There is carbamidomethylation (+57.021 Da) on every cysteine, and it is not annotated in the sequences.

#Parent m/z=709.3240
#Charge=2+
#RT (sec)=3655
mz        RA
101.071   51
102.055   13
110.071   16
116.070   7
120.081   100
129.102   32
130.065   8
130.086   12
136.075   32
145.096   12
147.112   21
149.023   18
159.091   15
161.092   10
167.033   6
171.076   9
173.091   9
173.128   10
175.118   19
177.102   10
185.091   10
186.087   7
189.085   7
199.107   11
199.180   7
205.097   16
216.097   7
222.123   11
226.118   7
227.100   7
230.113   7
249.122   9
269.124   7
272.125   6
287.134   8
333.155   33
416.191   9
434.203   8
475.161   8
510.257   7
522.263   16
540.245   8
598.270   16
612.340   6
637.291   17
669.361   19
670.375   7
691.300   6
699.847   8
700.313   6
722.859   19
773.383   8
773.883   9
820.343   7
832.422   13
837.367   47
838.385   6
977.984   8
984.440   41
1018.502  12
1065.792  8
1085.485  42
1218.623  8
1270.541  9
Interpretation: FGQTFEADNNFK - 99%
Mods: none | Chemical formula: C64H88N16O21 | Calculated monoisotopic mass: 1416.6310 Da | Error: +1.7 ppm | Backbone bonds with an ion: 7 of 11 | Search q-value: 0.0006 | From protein: Expansin (AXG93_3242s1440, A0A176WIU0) | Position in protein: 244-255 | Organism: Marchantia polymorpha | Neutral mass: 1416.633 Da
Annotation: 101.071: imm(Q) | 102.055: imm(E) | 120.081: imm(F) | 129.102: y1-H2O | 130.086: y1-NH3 | 147.112: y1 | 177.102: a2 | 186.087: int. GQ | 205.097: b2 | 230.113: int. QT | 249.122: int. TF | 269.124: int. GQT-H2O | 287.134: int. GQT | 333.155: b3 | 416.191: b4-H2O | 434.203: b4 | 522.263: y4 | 598.270: y10-H2O 2+ | 637.291: y5 | 691.300: y6-NH3 | 700.313: parent-H2O 2+ | 820.343: y7-NH3 | 837.367: y7 | 984.440: y8 | 1085.485: y9

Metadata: Organism of origin: Marchantia polymorpha. Sample conditions: run type: fraction series; material: thallus with rhizoids; pooled conditions: Tak-1, Tak-2, Mpfer-1, Mpmri-1; extract: strong cation exchange fractionation; fraction: SCX fraction 8. The enzyme used for digestion was trypsin. Instrument: Q Exactive Plus; fragmentation: HCD.